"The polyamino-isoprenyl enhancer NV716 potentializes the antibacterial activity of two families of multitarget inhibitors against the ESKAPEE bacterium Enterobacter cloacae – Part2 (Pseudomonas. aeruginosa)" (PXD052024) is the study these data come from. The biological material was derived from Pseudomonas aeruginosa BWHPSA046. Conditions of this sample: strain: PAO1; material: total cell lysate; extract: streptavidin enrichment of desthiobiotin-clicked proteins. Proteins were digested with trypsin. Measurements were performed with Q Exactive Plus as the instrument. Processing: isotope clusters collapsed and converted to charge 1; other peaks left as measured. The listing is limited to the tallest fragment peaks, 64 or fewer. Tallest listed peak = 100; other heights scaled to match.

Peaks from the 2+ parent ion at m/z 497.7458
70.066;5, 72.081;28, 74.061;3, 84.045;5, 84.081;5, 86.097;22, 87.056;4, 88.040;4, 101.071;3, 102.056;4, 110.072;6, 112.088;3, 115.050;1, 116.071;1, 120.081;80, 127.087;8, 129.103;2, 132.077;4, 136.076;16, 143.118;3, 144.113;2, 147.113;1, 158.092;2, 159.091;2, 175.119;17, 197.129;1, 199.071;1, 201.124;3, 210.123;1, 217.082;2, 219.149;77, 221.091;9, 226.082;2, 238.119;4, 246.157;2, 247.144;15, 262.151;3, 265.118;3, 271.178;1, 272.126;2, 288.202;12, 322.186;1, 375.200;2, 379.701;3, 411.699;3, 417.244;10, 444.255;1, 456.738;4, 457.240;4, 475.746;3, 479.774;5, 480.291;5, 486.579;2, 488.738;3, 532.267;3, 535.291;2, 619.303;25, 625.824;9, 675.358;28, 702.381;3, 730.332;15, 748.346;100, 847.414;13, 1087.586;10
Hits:
1. FVESDELR 99%
Mods: none
Calculated monoisotopic mass: 993.4767 Da
Error: +0.3 ppm
Cleavages seen: 7 of 7
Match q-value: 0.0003
Measured neutral mass: 993.477 Da
Annotation: 72.081 (imm(V)) | 84.045 (imm(E-H2O)) | 86.097 (imm(L/I)) | 88.040 (imm(D)) | 102.056 (imm(E)) | 112.088 (imm(R-NH3)) | 120.081 (imm(F)) | 158.092 (y1-NH3) | 175.119 (y1) | 199.071 (int ES-H2O) | 217.082 (int ES) | 219.149 (a2) | 247.144 (b2) | 271.178 (y2-NH3) | 288.202 (y2) | 417.244 (y3) | 488.738 (prec-H2O²⁺) | 532.267 (y4) | 619.303 (y5) | 730.332 (y6-H2O) | 748.346 (y6) | 847.414 (y7)